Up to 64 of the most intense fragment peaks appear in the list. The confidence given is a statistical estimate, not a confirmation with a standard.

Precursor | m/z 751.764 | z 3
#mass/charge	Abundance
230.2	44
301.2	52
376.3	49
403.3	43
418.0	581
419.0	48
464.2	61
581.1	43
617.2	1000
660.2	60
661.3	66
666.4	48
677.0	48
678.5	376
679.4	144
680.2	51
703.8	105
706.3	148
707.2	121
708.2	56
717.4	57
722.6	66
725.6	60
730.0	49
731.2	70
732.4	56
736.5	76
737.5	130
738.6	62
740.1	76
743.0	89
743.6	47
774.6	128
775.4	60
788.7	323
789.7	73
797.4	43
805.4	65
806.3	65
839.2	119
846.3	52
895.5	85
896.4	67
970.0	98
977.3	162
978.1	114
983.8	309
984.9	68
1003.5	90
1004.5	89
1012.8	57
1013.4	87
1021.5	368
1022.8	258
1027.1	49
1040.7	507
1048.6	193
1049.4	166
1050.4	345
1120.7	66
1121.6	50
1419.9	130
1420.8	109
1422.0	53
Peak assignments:
y6+ 678.5
y7++ +R 418.0
y14++ 774.6
y15++ +E 839.2
y16++ +L 895.5
y17++ +Y 977.3
b1+ +(+229.16)-A 301.2
b2+ +Y 464.2
b4+ +LE 706.3
b5+ +V 805.4
b7+ +TD 1021.5
b8+ +V 1120.7
b11+ +IAD 1419.9
b12++ +R 788.7
b16++ 983.8
y6-NH3+ 661.3
y11++ or b9++ 617.2
b7-H2O+ or y9-NH3+ 1003.5
y6+ isotope 679.4
b8+ isotope 1121.6
b11+ isotope 1420.8
Proposed peptides:
1. (+229.16)-AYLEVTDVIADRPPPVIR: 99%
PTMs: a TMT 6/10/11-plex tag on the N-terminus; Monoisotopic mass: 2252.2732 Da; Matched intensity: 53%; Cleavages seen: 10 of 17; Protein match: Roundabout homolog 1 (ROBO1, Q9Y6N7); Neutral mass: 2252.270 Da; Residues whose order the peaks leave open: T6-D7, I9-D11, P13-V16, I17-R18

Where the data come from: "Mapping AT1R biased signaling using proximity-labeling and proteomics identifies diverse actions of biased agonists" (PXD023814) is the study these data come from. Sample: Homo sapiens. Experimental condition: material: cells (streptavidin-enriched proximity-labeled proteins); genotype: doxycycline-inducible AT1R-APEX overexpression; extract: biotin-streptavidin enrichment; method: TMT multiplexed labeling, Orbitrap. The protease used was trypsin. The experiment used CID for fragmentation. MS2 resolution: low (0.5 m/z tolerance).